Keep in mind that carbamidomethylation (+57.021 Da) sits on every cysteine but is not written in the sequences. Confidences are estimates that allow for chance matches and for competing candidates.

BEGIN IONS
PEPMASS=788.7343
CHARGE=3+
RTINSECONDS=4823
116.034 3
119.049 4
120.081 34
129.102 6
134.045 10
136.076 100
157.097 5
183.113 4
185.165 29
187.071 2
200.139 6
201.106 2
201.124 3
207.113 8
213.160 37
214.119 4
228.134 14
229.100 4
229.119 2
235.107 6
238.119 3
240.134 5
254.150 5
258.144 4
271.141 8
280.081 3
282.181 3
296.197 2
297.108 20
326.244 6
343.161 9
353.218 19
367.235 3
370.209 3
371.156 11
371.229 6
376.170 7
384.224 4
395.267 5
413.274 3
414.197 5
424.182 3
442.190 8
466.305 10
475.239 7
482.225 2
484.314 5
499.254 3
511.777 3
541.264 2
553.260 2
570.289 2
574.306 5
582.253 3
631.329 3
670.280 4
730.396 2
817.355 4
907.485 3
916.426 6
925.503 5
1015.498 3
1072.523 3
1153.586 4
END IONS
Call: VIISAPSADAPMFVVGVNLDAYD
P(correct): 90%
Calculated monoisotopic mass: 2363.1719 Da; Error: +3.9 ppm; Bonds covered: 8 of 22; Residues whose order the peaks leave open: V1-I2, P6-A10, P11-M12, F13-A21
Peak annotations: 134.05 (y1); 297.11 (y2); 213.16 (b2); 326.24 (b3); 413.27 (b4); 484.31 (b5); 925.50 (b10); 1153.59 (b12); 116.03 (y1-18); 395.27 (b4-18); 466.31 (b5-18); 907.49 (b10-18); 185.17 (a2); 129.10 (internal-VG-28); 157.10 (internal-VG); 183.11 (internal-IS-18); 187.07 (internal-AD); 200.14 (internal-NL-28); 201.11 (internal-PM-28); 201.12 (internal-IS); 207.11 (internal-AY-28); 214.12 (internal-VN); 228.13 (internal-NL); 229.10 (internal-PM); 229.12 (internal-LD); 235.11 (internal-AY); 271.14 (internal-GVN); 343.16 (internal-NLD); 370.21 (internal-VGVN); 371.16 (internal-PSAD); 376.17 (internal-PMF); 384.22 (internal-GVNL); 414.20 (internal-NLDA); 475.24 (internal-PMFV); 574.31 (internal-PMFVV); 631.33 (internal-PMFVVG); 120.08 (immonium F); 136.08 (immonium Y)

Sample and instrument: The proteins were cleaved with trypsin. The mass spectrometer used was Q Exactive Plus, with HCD as the fragmentation method.